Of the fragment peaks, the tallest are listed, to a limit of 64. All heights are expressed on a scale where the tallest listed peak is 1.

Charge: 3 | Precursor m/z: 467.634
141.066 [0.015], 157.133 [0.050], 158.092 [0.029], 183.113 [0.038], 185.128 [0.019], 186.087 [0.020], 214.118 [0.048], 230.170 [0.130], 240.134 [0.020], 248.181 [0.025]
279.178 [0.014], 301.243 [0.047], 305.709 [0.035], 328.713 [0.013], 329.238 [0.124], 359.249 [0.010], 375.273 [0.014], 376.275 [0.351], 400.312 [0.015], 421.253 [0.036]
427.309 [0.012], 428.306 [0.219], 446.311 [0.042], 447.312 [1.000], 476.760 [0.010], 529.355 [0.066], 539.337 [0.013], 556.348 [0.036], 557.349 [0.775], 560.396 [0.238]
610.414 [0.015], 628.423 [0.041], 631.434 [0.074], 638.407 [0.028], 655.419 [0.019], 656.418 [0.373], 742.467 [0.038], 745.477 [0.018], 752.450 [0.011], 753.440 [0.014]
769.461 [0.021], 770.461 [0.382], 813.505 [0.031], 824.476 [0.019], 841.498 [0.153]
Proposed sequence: [TMT6plex]-VVEVNALAK[TMT6plex]
Confidence in the match: secure
Mods: a TMT 6/10/11-plex tag on the N-terminus and a TMT 6/10/11-plex tag on K9
Calculated monoisotopic mass: 1399.8804 Da
Share of listed intensity explained: 92%
Bonds covered: 8 of 8
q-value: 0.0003
Precursor neutral mass: 1399.880 Da
What each peak is: 447.312 = y2 | 557.349 = b3 | 770.461 = b5 | 656.418 = b4 | 376.275 = y1 | 560.396 = y3 | 428.306 = b2 | 841.498 = b6 | 230.170 = whole tag | 329.238 = b1 | 631.434 = y4 | 529.355 = a3 | 157.133 = internal AL-CO | 214.118 = internal VN | 301.243 = a1 | 628.423 = a4 | 742.467 = a5 | 813.505 = a6 | 158.092 = internal NA-CO | 638.407 = b4-H2O | 186.087 = internal NA | 824.476 = b6-NH3 | 185.128 = internal AL | 745.477 = y5 | 400.312 = a2 | 753.440 = b5-NH3 | 539.337 = b3-H2O | 752.450 = b5-H2O | 359.249 = y1-NH3

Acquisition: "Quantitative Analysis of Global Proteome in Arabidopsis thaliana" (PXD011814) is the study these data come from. Sample source (organism): Arabidopsis thaliana. Liquid nitrogen grinding, urea lysis, TCA precipitation, trypsin digestion, TMT 6-plex labelling, high pH RP-HPLC into 18 fractions, nanoLC-MS/MS on Q Exactive with EASY-nLC 1000. Sample conditions: material: seedling. Proteins were subjected to digestion with trypsin. Mass spectrometer: Q Exactive. Fragmentation method: HCD.